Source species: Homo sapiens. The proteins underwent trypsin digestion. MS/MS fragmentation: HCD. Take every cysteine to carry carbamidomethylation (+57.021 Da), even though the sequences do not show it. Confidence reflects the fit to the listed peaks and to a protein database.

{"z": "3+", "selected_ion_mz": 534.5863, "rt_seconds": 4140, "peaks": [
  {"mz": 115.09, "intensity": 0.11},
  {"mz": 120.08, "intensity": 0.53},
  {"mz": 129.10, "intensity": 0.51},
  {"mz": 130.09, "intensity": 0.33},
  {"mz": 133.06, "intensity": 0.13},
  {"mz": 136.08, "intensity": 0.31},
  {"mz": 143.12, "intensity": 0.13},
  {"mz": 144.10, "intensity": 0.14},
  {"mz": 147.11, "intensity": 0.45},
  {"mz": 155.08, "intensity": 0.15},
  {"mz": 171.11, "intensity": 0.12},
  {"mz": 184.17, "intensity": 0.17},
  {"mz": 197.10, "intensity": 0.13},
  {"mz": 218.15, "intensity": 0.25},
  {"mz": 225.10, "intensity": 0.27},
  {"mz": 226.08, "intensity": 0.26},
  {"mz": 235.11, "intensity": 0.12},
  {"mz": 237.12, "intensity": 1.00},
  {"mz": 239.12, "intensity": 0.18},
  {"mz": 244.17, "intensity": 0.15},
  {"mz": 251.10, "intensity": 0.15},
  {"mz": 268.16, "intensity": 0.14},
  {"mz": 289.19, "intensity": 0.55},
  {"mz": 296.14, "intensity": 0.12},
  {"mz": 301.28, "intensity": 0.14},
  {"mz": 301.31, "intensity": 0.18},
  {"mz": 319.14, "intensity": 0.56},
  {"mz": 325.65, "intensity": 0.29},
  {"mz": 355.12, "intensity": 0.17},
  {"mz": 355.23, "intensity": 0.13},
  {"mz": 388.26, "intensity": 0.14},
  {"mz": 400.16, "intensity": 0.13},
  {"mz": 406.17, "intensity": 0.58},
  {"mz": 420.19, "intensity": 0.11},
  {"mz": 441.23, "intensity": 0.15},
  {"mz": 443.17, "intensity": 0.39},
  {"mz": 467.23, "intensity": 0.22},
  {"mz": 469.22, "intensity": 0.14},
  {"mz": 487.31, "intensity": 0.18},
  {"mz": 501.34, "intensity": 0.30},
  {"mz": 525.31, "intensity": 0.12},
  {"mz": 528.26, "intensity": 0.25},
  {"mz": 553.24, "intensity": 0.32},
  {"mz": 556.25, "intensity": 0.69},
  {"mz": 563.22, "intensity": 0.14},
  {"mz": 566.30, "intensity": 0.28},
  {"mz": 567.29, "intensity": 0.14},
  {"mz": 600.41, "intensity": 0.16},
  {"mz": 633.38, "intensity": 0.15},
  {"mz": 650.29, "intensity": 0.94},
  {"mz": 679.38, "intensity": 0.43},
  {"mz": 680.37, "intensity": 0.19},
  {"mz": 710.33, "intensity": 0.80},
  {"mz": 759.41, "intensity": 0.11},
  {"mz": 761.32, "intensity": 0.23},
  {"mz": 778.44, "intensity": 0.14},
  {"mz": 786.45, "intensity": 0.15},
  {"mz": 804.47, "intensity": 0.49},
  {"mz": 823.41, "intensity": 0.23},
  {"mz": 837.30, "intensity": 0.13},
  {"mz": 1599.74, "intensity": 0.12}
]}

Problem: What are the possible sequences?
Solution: THGM[Oxidation]LPGLEPFSHY - 99%

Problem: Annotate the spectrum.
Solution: 319.14 y2; 406.17 y3; 553.24 y4; 650.29 y5; 325.65 y5++; 239.12 b2; 296.14 b3; 443.17 b4; 556.25 b5; 710.33 b7; 823.41 b8; 761.32 y6-H2O; 528.26 a5; 268.16 int LPG; 120.08 immonium F; 136.08 immonium Y

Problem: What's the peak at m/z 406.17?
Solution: The peak at m/z 406.17 is the ion y3, which here means the last 3 residues (SHY), charge 1+.